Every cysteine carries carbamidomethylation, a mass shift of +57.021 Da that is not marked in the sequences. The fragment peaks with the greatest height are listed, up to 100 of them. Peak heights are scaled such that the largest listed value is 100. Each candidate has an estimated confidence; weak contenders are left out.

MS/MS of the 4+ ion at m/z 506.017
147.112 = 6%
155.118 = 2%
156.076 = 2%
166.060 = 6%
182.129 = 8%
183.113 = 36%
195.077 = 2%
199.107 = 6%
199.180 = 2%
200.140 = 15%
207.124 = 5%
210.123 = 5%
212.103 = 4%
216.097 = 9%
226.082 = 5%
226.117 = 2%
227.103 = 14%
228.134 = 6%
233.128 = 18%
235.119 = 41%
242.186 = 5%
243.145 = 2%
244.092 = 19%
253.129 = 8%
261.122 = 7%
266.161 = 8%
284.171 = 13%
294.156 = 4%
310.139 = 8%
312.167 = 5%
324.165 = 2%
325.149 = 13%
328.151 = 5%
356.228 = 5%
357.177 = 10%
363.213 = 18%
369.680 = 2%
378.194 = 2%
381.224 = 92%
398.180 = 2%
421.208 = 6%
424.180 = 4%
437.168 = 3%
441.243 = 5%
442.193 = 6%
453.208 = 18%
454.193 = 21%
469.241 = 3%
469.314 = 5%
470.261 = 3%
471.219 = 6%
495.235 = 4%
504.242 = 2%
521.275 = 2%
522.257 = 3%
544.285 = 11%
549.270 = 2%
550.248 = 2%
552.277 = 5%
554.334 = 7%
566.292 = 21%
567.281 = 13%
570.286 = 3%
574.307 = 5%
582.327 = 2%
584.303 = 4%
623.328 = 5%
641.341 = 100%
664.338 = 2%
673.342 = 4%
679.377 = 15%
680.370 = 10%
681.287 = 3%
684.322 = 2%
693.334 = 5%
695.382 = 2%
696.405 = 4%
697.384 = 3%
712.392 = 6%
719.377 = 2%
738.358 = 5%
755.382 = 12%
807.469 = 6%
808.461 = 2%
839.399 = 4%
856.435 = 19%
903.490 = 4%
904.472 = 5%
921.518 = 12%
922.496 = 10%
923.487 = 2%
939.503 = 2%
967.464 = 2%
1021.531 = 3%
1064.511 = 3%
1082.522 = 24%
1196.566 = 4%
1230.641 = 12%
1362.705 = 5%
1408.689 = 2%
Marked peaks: {"147.11": "y1", "284.17": "y2", "381.22": "y3", "544.29": "y4", "641.34": "y5", "755.38": "y6", "378.19": "y6++", "856.44": "y7", "1082.52": "y9", "1196.57": "y10", "719.38": "y12++", "228.13": "b2", "471.22": "b4", "584.30": "b5", "697.38": "b6", "470.26": "b8++", "266.16": "y2-H2O", "363.21": "y3-H2O", "738.36": "y6-NH3", "369.68": "y6-NH3++", "839.40": "y7-NH3", "967.46": "y8-H2O", "1064.51": "y9-H2O", "210.12": "b2-H2O", "324.17": "b3-H2O", "325.15": "b3-NH3", "453.21": "b4-H2O", "454.19": "b4-NH3", "566.29": "b5-H2O", "567.28": "b5-NH3", "679.38": "b6-H2O", "807.47": "b7-H2O", "808.46": "b7-NH3", "921.52": "b8-H2O", "922.50": "b8-NH3", "574.31": "b10-H2O++", "1362.71": "b12-H2O", "200.14": "a2", "199.11": "PE-CO internal", "207.12": "PH-CO internal", "212.10": "NP internal", "216.10": "TN internal", "226.08": "NE-H2O internal", "227.10": "PE internal", "233.13": "PY-CO internal", "235.12": "PH internal", "242.19": "LK internal", "243.15": "KN internal", "244.09": "NE internal", "261.12": "PY internal", "310.14": "PET-H2O internal", "328.15": "PET internal", "356.23": "LKN internal", "357.18": "NEL internal", "398.18": "YPH internal", "442.19": "NPET internal", "469.24": "KNPE internal", "469.31": "LLKN internal", "495.24": "PYPH internal"}
Peptide call: QVNELLKNPETNPYPHK (0.99)
PTMs: none
Theoretical neutral mass: 2020.0378 Da
Cleavages seen: 13 of 16
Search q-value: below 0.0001
Species: Sordaria macrospora
Neutral mass: 2020.039 Da
Order not shown by the fragments: Q1-V2, N3-E4, P9-E10

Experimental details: Origin (species): Sordaria macrospora. Recorded for this sample: strain: R19027 (wild type); genotype: wild type; genome: PRJNA391581; material: mycelium; time: 7 days; medium: BMM liquid medium; method: trypsin digestion, pH 8. Protein cleavage by trypsin.